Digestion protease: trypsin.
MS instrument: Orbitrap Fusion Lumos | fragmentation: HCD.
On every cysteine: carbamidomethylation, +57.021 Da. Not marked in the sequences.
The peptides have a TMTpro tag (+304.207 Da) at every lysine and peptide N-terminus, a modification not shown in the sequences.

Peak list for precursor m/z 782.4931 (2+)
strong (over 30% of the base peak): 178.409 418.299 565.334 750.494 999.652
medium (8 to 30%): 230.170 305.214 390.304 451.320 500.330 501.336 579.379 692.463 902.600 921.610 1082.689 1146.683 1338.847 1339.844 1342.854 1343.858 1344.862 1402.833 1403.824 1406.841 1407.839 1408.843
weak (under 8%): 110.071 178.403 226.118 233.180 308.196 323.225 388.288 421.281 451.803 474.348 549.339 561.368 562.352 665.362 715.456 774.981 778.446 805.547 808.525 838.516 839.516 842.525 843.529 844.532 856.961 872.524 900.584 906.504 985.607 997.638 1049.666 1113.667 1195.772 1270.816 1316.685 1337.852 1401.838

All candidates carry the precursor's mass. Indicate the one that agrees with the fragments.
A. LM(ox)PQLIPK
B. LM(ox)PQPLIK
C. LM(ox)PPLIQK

Option C. Series b and y, matched ions: 9 for A, 9 for B and 14 for C.

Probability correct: 99%
Peak annotations: cleaved tag (305.214); internal PPL (308.196); a1 (390.304); b1 (418.299); internal PPLI (421.281); y1 (451.320); y5++ (451.803); y6++ (500.330); b2-CH4SO (501.336); internal PPLIQ (549.339); y2-H2O (561.368); y2-NH3 (562.352); b2 (565.334); y2 (579.379); y3 (692.463); precursor-CH4SO++ (750.494); y4 (805.547); b5-CH4SO (808.525); a5 (844.532); b5 (872.524); y5 (902.600); b6-CH4SO (921.610); b6 (985.607); y6 (999.652); b7-CH4SO (1049.666); y7-CH4SO (1082.689); b7 (1113.667); y7 (1146.683)